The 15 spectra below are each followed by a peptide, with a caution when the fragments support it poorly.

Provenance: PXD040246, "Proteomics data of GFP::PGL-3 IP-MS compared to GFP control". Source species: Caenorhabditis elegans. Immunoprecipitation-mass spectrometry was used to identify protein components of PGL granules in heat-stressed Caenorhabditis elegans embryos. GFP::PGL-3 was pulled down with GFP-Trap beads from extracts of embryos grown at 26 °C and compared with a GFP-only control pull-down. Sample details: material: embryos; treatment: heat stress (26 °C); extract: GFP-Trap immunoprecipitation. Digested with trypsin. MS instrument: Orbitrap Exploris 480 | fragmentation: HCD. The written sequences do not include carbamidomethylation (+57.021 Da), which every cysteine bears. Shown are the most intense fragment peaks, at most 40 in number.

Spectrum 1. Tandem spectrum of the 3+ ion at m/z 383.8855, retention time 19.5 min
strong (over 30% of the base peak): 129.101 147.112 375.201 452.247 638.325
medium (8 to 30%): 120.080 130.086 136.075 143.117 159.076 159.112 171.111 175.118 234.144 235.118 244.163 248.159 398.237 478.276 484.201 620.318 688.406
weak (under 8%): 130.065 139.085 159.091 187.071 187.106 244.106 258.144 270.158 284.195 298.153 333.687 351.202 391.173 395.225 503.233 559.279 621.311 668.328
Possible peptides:
1. DAFKPLPHPK (very strong, 99%)
Chemical formula: C55H84N14O13; Calculated monoisotopic mass: 1148.6342 Da; Precursor mass error: +0.4 ppm; Matched intensity: 39%; Bond coverage: 6 of 9; Protein: Ubiquitin carboxyl-terminal hydrolase usp-48 (usp-48, G5ECC7); Organism: Caenorhabditis elegans
Assignments:
120.080 → imm F
129.101 → y1-H2O
130.086 → y1-NH3
147.112 → y1
159.076 → a2
187.071 → b2
244.163 → y2
478.276 → y4
559.279 → b5
688.406 → y6

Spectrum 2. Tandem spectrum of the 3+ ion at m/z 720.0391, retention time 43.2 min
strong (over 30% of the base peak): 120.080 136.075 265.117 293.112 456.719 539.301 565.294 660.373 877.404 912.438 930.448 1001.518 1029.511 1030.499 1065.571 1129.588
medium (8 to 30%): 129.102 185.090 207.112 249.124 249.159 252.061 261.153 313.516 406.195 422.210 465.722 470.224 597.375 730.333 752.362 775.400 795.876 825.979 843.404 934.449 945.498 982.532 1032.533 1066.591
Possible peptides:
1. CNRPTTISVPSGIDPVGM(ox)LK (strong, 90%)
Chemical formula: C91H156N26O30S2; Calculated monoisotopic mass: 2157.0922 Da; Precursor mass error: +1.5 ppm; Matched intensity: 52%; Bond coverage: 8 of 19; Protein: SWI/SNF chromatin remodeling complex core catalytic subunit swsn-4 (swsn-4, G5EF53); Organism: Caenorhabditis elegans
Assignments:
129.102 → y1-H2O
185.090 → int(PS)
422.210 → b7^2+
456.719 → b8-H2O^2+
465.722 → b8^2+
470.224 → int(PSGID)
565.294 → y11^2+
660.373 → y6
730.333 → b6
775.400 → y7
843.404 → b7
912.438 → b8-H2O
930.448 → b8
945.498 → y9
1001.518 → a9
1029.511 → b9
1032.533 → y10
1129.588 → y11

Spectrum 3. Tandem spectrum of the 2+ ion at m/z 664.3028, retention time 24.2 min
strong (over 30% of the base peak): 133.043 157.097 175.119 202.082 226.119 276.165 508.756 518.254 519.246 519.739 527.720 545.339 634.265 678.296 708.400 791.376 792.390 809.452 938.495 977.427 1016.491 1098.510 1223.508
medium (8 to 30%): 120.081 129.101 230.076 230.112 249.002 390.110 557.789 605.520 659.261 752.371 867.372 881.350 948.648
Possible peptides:
1. NDCETYAVVTR (very strong, 99%)
Chemical formula: C54H86N16O21S; Calculated monoisotopic mass: 1326.5874 Da; Precursor mass error: +2.7 ppm; Matched intensity: 30%; Bond coverage: 7 of 10; Protein: RRM domain-containing protein (melo-1, Q9U202); Organism: Caenorhabditis elegans
Assignments:
133.043 → imm C(cam)
175.119 → y1
202.082 → a2
230.076 → b2
276.165 → y2
390.110 → b3
545.339 → y5
708.400 → y6
809.452 → y7
938.495 → y8
1098.510 → y9

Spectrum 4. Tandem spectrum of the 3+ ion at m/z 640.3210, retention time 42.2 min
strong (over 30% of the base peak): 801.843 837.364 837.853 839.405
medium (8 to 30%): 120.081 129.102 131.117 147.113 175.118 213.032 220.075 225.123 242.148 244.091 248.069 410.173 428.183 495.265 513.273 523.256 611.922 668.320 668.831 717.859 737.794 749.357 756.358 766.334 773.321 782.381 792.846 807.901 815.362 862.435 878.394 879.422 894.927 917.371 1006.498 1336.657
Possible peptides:
1. LQNEVSELKNELEM(ox)AR (strong, 90%)
Chemical formula: C79H135N23O30S; Calculated monoisotopic mass: 1917.9466 Da; Precursor mass error: -2.8 ppm; Matched intensity: 24%; Bond coverage: 7 of 15; Protein: Spindle-defective protein 5 (spd-5, P91349); Organism: Caenorhabditis elegans
Assignments:
175.118 → y1
225.123 → b2-NH3
242.148 → b2
668.320 → y11^2+
717.859 → y12^2+
782.381 → y13^2+
839.405 → y14^2+
878.394 → y7
894.927 → y15-NH3^2+
1006.498 → y8

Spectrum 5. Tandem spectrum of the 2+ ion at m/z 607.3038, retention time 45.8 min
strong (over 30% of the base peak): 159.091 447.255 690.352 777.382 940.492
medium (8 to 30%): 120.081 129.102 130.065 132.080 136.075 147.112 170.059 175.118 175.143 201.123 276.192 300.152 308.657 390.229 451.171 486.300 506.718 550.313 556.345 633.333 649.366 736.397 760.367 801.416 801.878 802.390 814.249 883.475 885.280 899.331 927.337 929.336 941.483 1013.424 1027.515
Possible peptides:
1. WSGFSYPLTR (very strong, 99%)
Chemical formula: C58H80N14O15; Calculated monoisotopic mass: 1212.5928 Da; Precursor mass error: +0.2 ppm; Matched intensity: 34%; Bond coverage: 7 of 9; Protein: Matrix non-peptidase homolog 1 (mnp-1, P46557); Organism: Caenorhabditis elegans
Assignments:
120.081 → imm F
136.075 → imm Y
159.091 → imm W
175.118 → y1
486.300 → y4
649.366 → y5
736.397 → y6
883.475 → y7
940.492 → y8
1027.515 → y9

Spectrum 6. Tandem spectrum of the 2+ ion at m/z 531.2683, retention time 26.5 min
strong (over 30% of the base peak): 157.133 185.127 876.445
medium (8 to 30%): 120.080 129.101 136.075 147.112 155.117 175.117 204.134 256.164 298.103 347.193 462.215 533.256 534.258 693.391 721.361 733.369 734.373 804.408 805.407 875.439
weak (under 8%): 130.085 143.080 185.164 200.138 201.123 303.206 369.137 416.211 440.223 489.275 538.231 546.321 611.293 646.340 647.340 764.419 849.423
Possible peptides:
1. (pyro)-QADAFDKVGK (very strong, 99%)
Chemical formula: C47H72N12O16; Calculated monoisotopic mass: 1060.5189 Da; Precursor mass error: +2.9 ppm; Matched intensity: 19%; Bond coverage: 7 of 9; Protein: Splicing factor U2AF 35 kDa subunit (uaf-2, Q9U2U0); Organism: Caenorhabditis elegans
Assignments:
120.080 → imm F
129.101 → y1-H2O
130.085 → y1-NH3
147.112 → y1
204.134 → y2
298.103 → b3
303.206 → y3
347.193 → y6^2+
369.137 → b4
440.223 → y8^2+
546.321 → y5
693.391 → y6
764.419 → y7

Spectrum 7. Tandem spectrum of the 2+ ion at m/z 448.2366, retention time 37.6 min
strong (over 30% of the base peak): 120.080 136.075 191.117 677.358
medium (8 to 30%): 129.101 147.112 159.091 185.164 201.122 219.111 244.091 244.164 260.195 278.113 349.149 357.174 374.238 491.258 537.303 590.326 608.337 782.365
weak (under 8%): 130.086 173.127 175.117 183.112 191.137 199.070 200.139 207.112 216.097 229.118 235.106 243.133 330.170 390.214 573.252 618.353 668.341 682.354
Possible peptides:
1. AFSVTGWK (very strong, 99%)
Chemical formula: C43H62N10O11; Calculated monoisotopic mass: 894.4600 Da; Precursor mass error: -1.5 ppm; Matched intensity: 51%; Bond coverage: 5 of 7; Protein: Kynurenine--oxoglutarate transaminase (nkat-3, Q8MP09); Organism: Caenorhabditis elegans
Assignments:
120.080 → imm F
129.101 → y1-H2O
130.086 → y1-NH3
147.112 → y1
159.091 → imm W
173.127 → int(VT-CO)
183.112 → int(VT-H2O)
191.117 → a2
201.122 → int(VT)
207.112 → int(FS-CO)
219.111 → b2
235.106 → int(FS)
390.214 → y3
491.258 → y4
590.326 → y5
677.358 → y6

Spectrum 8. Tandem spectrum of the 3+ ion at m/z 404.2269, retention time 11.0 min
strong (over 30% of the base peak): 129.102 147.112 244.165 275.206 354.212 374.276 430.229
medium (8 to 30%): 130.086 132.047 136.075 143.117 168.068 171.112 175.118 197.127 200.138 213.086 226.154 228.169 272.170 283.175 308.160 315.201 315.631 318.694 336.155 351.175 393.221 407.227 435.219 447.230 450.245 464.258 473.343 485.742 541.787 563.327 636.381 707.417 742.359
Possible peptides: unassigned

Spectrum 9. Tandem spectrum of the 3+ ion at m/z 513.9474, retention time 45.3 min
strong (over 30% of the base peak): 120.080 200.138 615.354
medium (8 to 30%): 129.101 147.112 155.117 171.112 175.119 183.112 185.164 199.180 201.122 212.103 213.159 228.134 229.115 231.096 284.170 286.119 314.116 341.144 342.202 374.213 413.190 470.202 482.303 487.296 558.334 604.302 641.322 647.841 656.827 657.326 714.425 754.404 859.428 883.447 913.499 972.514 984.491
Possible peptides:
1. LLTDLTEIDLEHK (strong, 90%)
Chemical formula: C68H114N16O24; Calculated monoisotopic mass: 1538.8192 Da; Precursor mass error: +0.8 ppm; Matched intensity: 16%; Bond coverage: 7 of 12; Protein: Mitochondrial Ribosomal Protein, Small (mrps-22, Q9U3Q0); Organism: Caenorhabditis elegans
Assignments:
129.101 → y1-H2O
147.112 → y1
199.180 → a2
284.170 → y2
641.322 → y5
657.326 → y11^2+
754.404 → y6
883.447 → y7
984.491 → y8

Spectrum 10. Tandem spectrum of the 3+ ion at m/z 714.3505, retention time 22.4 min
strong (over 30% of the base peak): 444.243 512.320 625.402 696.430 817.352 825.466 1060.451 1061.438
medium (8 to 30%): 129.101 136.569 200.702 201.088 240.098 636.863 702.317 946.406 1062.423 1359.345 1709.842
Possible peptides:
1. KAALQIAEQQNEDEEPAEK (strong, 90%)
Chemical formula: C89H145N25O36; Calculated monoisotopic mass: 2140.0284 Da; Precursor mass error: +0.6 ppm; Matched intensity: 63%; Bond coverage: 8 of 18; Protein: Lon protease homolog, mitochondrial (lonp-1, O44952); Organism: Caenorhabditis elegans
Assignments:
129.101 → y1-H2O
201.088 → int(AE)
444.243 → y4
512.320 → b5
625.402 → b6
696.430 → b7
702.317 → y6
817.352 → y7
946.406 → y8
1060.451 → y9

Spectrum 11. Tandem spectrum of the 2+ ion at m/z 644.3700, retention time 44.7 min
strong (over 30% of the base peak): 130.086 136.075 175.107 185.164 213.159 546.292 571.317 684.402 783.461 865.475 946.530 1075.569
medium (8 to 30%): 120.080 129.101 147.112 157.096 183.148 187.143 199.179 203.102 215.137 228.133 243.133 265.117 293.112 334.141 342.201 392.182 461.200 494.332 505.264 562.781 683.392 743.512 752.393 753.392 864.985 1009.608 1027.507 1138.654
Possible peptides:
1. VIEYVIPEAVR (very strong, 99%)
Chemical formula: C60H98N14O17; Calculated monoisotopic mass: 1286.7234 Da; Precursor mass error: +1.6 ppm; Matched intensity: 52%; Bond coverage: 5 of 10; Protein: JmjC domain-containing protein (utx-1, A0A131MBT2); Organism: Caenorhabditis elegans
Assignments:
136.075 → imm Y
185.164 → a2
213.159 → b2
215.137 → int(IE-CO)
243.133 → int(IE)
265.117 → int(EY-CO)
293.112 → int(EY)
342.201 → b3
392.182 → int(EYV)
505.264 → b4
571.317 → y5
684.402 → y6
946.530 → y8
1075.569 → y9

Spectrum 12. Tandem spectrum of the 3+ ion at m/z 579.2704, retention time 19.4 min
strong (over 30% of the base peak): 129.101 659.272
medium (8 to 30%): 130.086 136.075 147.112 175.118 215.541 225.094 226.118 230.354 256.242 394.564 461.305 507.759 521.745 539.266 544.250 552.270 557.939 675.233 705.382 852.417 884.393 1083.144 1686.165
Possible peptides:
1. (pyro)-QRFEDPQM(ox)DEVSKK (strong, 90%)
Chemical formula: C73H114N20O27S; Calculated monoisotopic mass: 1734.7883 Da; Precursor mass error: +0.6 ppm; Matched intensity: 68%; Bond coverage: 6 of 13; Protein: Prion-like-(Q/N-rich)-domain-bearing protein (pqn-27, O02238); Organism: Caenorhabditis elegans
Assignments:
129.101 → y1-H2O
130.086 → y1-NH3
147.112 → y1
226.118 → int(PQ)
461.305 → y4
539.266 → y9^2+
544.250 → b4
557.939 → prec-CH4SO^3+
659.272 → b5
705.382 → y6
852.417 → y7
884.393 → b7

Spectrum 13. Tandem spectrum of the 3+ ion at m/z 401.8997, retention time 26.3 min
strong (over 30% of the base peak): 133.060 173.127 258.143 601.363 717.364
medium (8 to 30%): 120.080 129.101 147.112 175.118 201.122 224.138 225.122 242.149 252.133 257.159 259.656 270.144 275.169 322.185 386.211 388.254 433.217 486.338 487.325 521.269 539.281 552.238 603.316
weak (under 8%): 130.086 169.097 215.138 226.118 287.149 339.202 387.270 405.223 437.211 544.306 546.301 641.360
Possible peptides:
1. FREIGNVIQK (very strong, 99%)
Chemical formula: C54H90N16O15; Calculated monoisotopic mass: 1202.6772 Da; Precursor mass error: +0.1 ppm; Matched intensity: 49%; Bond coverage: 7 of 9; Protein: Methionine aminopeptidase (map-1, Q965Y1); Organism: Caenorhabditis elegans
Assignments:
120.080 → imm F
129.101 → y1-H2O
130.086 → y1-NH3
147.112 → y1
242.149 → int(IQ)
257.159 → y2-H2O
258.143 → y2-NH3
275.169 → y2
287.149 → b2-NH3
388.254 → y3
405.223 → a3
433.217 → b3
487.325 → y4
546.301 → b4
601.363 → y5
603.316 → b5
641.360 → y6-NH3
717.364 → b6

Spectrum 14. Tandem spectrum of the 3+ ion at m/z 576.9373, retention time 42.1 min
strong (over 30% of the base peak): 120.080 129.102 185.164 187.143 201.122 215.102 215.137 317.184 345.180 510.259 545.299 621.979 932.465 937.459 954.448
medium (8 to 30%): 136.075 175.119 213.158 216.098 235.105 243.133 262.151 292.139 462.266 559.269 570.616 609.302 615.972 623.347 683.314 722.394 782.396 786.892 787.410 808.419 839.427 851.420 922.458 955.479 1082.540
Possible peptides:
1. GNNNYFPAELM(ox)TVSR (very strong, 99%)
Chemical formula: C74H113N21O25S; Calculated monoisotopic mass: 1727.7937 Da; Precursor mass error: -2.1 ppm; Matched intensity: 18%; Bond coverage: 8 of 14; Protein: Argonaute protein wago-1 (wago-1, Q21770); Organism: Caenorhabditis elegans
Assignments:
120.080 → imm F
136.075 → imm Y
175.119 → y1
262.151 → y2
462.266 → y4
510.259 → y9^2+
609.302 → y5
722.394 → y6
851.420 → y7
922.458 → y8

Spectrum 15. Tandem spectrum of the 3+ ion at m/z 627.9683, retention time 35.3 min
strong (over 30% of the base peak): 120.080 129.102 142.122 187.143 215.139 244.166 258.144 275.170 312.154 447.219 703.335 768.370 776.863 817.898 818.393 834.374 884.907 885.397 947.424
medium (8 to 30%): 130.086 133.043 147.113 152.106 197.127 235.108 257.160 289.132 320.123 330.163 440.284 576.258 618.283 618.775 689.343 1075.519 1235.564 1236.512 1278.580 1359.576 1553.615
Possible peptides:
1. LTDFGLCKEEIEGDQK (very strong, 99%)
Chemical formula: C80H128N20O30S; Calculated monoisotopic mass: 1880.8826 Da; Precursor mass error: +0.3 ppm; Matched intensity: 77%; Bond coverage: 13 of 15; Protein: Ribosomal protein S6 kinase beta (rsks-1, Q9NAH6); Organism: Caenorhabditis elegans
Assignments:
120.080 → imm F
129.102 → y1-H2O
130.086 → y1-NH3
133.043 → imm C(cam)
147.113 → y1
187.143 → a2
197.127 → b2-H2O
215.139 → b2
257.160 → y2-H2O
258.144 → y2-NH3
275.170 → y2
289.132 → int(CK)
312.154 → b3-H2O
320.123 → int(DFG)
330.163 → b3
447.219 → y4
576.258 → y5
618.283 → y10^2+
689.343 → y6
703.335 → y12^2+
768.370 → y13-NH3^2+
776.863 → y13^2+
818.393 → y7
834.374 → y14^2+
884.907 → y15^2+
947.424 → y8
1075.519 → y9
1235.564 → y10